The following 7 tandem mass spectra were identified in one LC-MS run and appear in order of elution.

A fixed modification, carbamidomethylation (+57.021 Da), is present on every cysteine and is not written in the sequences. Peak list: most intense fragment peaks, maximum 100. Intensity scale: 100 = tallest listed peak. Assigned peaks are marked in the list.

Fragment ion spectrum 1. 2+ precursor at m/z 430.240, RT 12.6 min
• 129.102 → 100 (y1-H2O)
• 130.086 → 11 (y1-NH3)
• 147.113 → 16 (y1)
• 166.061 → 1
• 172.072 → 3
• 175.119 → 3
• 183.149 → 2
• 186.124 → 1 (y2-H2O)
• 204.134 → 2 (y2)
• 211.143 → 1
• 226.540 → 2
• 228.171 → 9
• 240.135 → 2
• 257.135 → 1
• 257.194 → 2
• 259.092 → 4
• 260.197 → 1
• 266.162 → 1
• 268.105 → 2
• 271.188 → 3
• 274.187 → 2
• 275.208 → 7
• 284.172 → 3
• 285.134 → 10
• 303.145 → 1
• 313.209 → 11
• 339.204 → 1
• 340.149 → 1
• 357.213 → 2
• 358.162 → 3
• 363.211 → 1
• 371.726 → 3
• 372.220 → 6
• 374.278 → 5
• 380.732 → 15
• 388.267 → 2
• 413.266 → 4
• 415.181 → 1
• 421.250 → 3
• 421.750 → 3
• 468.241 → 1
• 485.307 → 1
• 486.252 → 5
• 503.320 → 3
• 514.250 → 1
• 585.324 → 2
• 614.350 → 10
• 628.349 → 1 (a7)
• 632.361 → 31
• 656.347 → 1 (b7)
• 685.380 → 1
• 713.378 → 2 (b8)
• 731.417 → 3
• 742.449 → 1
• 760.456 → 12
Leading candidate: LGRGQGSGK - 90%
Mods: none | Molecular formula: C34H62N14O12 | Source protein: Large ribosomal subunit protein uL15 (rplO, H9UD78) | Neutral mass: 858.465 Da | Residues the ladder does not order: L1-S7

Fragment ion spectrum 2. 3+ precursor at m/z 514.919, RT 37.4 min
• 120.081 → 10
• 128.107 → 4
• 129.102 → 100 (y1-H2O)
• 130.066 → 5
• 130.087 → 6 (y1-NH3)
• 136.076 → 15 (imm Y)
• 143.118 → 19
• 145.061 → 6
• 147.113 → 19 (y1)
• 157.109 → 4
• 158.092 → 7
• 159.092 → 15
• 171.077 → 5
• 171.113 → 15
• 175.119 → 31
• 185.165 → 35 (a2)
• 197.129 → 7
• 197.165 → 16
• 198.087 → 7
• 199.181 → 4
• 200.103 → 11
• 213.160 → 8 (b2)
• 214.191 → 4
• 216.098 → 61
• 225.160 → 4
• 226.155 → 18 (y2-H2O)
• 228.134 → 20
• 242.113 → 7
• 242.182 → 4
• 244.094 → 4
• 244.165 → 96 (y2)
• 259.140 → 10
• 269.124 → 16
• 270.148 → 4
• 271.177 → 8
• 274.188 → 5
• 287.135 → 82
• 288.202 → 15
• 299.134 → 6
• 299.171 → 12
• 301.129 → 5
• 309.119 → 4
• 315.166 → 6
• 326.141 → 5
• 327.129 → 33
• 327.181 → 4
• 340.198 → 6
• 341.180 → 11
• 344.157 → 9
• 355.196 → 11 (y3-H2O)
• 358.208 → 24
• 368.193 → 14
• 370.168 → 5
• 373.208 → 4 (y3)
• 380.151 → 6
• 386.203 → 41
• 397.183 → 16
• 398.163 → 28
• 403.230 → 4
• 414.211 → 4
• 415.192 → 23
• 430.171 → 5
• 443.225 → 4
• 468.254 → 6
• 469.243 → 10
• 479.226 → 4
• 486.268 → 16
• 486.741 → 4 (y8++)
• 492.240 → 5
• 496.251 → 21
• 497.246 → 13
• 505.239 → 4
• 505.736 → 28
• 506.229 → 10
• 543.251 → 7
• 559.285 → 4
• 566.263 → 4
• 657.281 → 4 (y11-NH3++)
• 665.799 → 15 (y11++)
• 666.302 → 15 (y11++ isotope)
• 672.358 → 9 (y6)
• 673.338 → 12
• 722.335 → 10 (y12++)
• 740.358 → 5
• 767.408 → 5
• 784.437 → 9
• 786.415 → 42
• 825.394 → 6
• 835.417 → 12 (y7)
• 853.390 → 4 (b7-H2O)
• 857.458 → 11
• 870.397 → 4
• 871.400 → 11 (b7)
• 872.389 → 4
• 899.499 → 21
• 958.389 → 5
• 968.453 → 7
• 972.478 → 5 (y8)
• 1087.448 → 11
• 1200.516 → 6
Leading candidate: VLNEDHYGLEEPK - 99%
Mods: none | Molecular formula: C68H103N17O24 | Source protein: Lon protease (lon, H9UA14) | Neutral mass: 1541.735 Da | Residues the ladder does not order: N3-D5, G8-E10
Probably mixed in: KILNWEPK (2+), giving 559.285 y4 | 784.437 b6 | 786.415 y6 | 899.499 y7

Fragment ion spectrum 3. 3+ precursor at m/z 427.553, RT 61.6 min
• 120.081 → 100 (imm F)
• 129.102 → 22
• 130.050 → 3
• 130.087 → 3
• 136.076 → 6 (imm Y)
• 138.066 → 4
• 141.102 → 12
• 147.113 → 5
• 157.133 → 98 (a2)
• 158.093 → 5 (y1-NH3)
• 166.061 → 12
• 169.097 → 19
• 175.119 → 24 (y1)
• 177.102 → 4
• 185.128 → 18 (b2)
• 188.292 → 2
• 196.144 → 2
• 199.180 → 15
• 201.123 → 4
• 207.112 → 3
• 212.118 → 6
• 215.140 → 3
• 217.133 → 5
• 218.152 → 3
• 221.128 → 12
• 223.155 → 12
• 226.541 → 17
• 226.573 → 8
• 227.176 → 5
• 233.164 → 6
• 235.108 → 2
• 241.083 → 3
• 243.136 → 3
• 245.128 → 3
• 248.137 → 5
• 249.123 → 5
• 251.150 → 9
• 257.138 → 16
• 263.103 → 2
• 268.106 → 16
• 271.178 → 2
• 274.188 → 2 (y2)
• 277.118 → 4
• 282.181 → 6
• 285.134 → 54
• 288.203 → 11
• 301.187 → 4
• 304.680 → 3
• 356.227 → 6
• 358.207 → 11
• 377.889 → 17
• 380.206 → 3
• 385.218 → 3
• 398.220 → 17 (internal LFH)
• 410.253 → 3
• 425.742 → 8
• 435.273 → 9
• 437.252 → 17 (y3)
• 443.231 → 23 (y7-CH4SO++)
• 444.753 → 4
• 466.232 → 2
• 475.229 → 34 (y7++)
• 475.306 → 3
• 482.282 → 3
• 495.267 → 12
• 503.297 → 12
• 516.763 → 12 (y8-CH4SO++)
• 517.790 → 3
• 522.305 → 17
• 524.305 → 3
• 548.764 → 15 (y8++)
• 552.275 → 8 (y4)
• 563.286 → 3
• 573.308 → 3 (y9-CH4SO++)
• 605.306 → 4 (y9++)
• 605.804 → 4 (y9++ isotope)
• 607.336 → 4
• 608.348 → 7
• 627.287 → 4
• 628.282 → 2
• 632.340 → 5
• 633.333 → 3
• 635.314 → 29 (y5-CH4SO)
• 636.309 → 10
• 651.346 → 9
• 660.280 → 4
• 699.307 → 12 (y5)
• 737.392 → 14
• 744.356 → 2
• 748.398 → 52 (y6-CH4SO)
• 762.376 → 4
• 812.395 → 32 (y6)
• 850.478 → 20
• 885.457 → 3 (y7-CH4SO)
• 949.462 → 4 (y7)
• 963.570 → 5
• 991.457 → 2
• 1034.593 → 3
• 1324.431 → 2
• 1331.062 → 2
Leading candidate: ALFHIM(+15.99)DYVR - 99%
Mods: oxidation on M6 | Molecular formula: C59H89N15O15S | Source protein: Glycosyltransferase (Ferpe_0502, H9UAU7) | Neutral mass: 1279.637 Da | Residues the ladder does not order: none
Probably mixed in: FPAILEIHGGPK (3+), giving 147.113 y1 | 245.128 b2 | 301.187 y3 | 358.207 y4 | 495.267 y5 | 608.348 y6 | 737.392 y7 | 850.478 y8 | 1034.593 y10

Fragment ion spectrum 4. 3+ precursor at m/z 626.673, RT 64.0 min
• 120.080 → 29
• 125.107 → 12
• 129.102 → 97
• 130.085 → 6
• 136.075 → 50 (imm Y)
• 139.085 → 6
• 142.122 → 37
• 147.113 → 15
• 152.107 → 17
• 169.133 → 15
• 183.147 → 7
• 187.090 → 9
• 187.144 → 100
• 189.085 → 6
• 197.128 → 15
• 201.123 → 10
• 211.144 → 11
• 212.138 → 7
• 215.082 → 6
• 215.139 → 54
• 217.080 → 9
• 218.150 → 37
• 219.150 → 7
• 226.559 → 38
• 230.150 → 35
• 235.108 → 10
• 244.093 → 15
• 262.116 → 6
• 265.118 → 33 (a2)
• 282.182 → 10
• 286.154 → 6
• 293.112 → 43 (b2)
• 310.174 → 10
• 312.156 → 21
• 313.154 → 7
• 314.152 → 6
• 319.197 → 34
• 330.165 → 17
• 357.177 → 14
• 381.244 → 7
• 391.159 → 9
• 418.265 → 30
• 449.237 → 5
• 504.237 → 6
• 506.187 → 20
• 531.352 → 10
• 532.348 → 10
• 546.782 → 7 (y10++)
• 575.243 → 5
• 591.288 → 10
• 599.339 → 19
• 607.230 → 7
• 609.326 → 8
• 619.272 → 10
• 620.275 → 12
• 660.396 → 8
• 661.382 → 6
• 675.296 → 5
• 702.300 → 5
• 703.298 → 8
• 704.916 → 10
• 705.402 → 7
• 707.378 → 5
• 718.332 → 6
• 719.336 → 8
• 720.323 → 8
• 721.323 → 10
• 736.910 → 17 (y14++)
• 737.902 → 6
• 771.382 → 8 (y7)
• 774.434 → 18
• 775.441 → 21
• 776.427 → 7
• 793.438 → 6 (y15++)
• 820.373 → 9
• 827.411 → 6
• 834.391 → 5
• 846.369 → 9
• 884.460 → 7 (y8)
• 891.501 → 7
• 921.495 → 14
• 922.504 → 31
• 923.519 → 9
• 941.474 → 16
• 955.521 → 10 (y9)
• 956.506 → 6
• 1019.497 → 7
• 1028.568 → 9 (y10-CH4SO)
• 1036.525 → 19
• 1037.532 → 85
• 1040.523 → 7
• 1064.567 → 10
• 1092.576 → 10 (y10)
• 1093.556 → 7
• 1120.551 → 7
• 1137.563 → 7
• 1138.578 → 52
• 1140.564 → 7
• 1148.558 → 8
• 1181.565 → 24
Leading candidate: YELPLAVHAIVM(+15.99)GGHVR - 90%
Mods: oxidation on M12 | Molecular formula: C85H136N24O22S | Source protein: 3-keto-5-aminohexanoate cleavage protein (Ferpe_0539, H9UAY4) | Neutral mass: 1876.997 Da | Residues the ladder does not order: Y1-E2, P4-V7, V11-R17

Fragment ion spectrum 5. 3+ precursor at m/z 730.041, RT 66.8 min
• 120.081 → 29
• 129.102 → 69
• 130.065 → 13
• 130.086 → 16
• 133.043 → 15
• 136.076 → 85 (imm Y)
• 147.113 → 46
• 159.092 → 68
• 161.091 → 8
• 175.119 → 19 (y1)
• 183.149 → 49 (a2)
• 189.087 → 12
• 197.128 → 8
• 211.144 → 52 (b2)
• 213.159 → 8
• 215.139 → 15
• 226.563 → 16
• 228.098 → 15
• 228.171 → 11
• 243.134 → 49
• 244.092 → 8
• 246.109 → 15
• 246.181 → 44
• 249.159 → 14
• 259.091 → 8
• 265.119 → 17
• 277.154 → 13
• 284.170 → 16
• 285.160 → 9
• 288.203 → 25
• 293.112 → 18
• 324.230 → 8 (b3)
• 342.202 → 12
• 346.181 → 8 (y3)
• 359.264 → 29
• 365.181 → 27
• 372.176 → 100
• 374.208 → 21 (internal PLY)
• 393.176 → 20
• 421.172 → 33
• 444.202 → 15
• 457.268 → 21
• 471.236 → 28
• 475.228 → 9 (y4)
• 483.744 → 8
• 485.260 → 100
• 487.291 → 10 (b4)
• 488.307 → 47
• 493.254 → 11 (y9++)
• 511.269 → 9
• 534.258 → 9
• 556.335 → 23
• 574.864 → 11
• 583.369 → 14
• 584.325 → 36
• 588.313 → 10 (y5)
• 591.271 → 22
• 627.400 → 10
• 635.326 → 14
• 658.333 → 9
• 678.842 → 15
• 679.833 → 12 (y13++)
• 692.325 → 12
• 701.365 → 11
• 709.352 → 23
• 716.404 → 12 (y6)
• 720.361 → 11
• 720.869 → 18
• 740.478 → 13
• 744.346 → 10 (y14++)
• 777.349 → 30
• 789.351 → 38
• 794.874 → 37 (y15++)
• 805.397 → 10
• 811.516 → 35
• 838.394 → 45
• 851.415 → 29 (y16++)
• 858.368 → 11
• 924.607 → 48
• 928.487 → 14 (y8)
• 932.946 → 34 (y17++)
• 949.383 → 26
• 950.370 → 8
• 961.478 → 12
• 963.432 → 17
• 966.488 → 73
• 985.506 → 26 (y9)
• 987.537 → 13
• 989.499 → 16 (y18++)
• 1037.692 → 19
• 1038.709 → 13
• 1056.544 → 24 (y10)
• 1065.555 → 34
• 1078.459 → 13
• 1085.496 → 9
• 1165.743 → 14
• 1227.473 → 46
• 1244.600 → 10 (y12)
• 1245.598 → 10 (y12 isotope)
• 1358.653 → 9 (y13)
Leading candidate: LPLYITENGMAGPDKLENGR - 99%
Mods: none | Molecular formula: C95H154N26O31S | Source protein: Beta-glucosidase (Ferpe_0040, H9U9K9) | Neutral mass: 2187.101 Da | Residues the ladder does not order: L1-P2, G9-M10, P13-D14, N18-G19
Probably mixed in: RPQEYDCYDWWFCHK (3+), giving 147.113 y1 | 284.170 y2 | 444.202 y3 | 591.271 y4 | 777.349 y5 | 789.351 b6 | 949.383 b7 | 963.432 y6 | 1078.459 y7 | 1227.473 b9

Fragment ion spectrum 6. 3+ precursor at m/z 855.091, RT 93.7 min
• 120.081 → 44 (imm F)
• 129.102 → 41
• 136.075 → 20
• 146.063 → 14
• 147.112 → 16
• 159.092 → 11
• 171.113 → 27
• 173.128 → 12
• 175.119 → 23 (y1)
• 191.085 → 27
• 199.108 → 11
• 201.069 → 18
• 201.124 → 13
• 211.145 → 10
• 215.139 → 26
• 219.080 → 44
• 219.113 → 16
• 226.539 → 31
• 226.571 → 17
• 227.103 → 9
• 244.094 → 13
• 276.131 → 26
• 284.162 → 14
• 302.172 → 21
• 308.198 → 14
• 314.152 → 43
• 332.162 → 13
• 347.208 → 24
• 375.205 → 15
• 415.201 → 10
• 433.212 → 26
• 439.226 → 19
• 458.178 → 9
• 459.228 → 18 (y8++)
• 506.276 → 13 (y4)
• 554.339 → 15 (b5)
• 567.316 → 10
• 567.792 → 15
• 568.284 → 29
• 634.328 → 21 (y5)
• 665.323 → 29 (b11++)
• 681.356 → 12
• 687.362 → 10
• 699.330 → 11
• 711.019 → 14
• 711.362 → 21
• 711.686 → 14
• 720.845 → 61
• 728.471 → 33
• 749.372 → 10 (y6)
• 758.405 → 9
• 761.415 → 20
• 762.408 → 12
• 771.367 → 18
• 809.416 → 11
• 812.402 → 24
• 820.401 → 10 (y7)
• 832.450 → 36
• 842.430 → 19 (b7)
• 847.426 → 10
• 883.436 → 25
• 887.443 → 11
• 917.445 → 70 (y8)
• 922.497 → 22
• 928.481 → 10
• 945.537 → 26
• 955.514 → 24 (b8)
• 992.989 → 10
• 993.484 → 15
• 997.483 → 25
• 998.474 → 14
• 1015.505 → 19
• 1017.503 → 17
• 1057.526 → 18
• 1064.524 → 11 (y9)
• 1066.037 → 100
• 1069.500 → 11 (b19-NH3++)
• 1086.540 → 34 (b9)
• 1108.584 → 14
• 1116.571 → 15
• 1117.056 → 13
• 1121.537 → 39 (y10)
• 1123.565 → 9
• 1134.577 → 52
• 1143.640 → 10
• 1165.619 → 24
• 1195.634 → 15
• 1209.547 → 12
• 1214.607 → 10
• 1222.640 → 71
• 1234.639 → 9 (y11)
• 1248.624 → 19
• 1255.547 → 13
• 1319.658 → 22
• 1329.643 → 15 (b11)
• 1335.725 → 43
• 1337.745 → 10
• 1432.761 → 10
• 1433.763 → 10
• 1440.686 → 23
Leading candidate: RAQVVCQLMNELGFPADQPFSR - 99%
Mods: only the fixed ones | Molecular formula: C111H175N33O33S2 | Source protein: ATP synthase subunit delta (atpH, H9UB88) | Neutral mass: 2562.251 Da | Residues the ladder does not order: R1-V5, C6-Q7, N10-E11, P19-S21

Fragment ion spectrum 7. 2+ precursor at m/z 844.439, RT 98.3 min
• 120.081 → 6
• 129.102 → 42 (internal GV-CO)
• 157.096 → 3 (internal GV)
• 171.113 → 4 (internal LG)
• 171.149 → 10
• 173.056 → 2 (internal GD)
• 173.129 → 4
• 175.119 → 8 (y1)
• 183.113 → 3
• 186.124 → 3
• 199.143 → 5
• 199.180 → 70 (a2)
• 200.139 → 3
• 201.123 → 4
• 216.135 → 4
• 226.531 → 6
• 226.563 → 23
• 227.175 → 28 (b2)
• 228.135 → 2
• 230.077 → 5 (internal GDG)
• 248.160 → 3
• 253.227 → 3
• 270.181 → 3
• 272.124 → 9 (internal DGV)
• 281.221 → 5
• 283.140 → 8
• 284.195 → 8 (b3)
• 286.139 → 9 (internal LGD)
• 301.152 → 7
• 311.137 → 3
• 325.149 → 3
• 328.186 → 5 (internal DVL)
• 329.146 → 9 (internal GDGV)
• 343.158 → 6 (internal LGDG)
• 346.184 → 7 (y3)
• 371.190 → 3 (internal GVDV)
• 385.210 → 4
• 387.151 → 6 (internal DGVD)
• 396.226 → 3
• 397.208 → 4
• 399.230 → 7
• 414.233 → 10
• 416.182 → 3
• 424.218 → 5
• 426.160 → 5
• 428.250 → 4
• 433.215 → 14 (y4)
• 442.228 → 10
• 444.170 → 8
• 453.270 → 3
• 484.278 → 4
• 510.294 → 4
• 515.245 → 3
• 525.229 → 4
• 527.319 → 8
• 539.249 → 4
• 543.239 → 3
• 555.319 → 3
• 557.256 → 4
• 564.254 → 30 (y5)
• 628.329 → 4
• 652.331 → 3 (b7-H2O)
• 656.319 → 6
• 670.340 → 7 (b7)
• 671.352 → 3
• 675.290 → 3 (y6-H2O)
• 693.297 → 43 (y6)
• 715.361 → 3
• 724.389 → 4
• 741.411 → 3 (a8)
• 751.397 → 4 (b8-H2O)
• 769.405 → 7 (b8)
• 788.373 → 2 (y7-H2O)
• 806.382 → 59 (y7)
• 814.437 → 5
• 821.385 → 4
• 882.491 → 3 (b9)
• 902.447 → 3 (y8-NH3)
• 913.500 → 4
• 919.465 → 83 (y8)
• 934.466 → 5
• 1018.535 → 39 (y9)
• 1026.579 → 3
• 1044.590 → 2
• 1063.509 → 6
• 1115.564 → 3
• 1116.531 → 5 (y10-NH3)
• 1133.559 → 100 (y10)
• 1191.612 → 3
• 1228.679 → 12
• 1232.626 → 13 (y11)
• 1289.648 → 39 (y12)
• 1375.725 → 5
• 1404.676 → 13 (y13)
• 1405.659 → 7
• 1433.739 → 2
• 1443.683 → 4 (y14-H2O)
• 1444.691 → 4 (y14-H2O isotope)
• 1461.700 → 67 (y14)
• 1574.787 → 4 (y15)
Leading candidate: LLGDGVDVLLEMSGNR - 99%
Mods: none | Molecular formula: C71H122N20O25S | Source protein: Theronine dehydrogenase-like Zn-dependent dehydrogenase (Ferpe_1637, H9UDV2) | Neutral mass: 1686.863 Da | Residues the ladder does not order: G14-N15
Probably mixed in: VVSKDGLVDIKFPSDVIENILTK (3+), giving 199.143 b2 | 248.160 y2 | 913.500 b9 | 1026.579 b10 | 1044.590 y9 | 1228.679 y11

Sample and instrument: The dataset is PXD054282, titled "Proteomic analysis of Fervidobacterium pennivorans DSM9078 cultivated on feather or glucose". Sample organism: Fervidobacterium pennivorans DSM 9078. Recorded for this sample: strain: DSM 9078; genome: CP003260. Digest: trypsin. Source instrument: Orbitrap Exploris 480.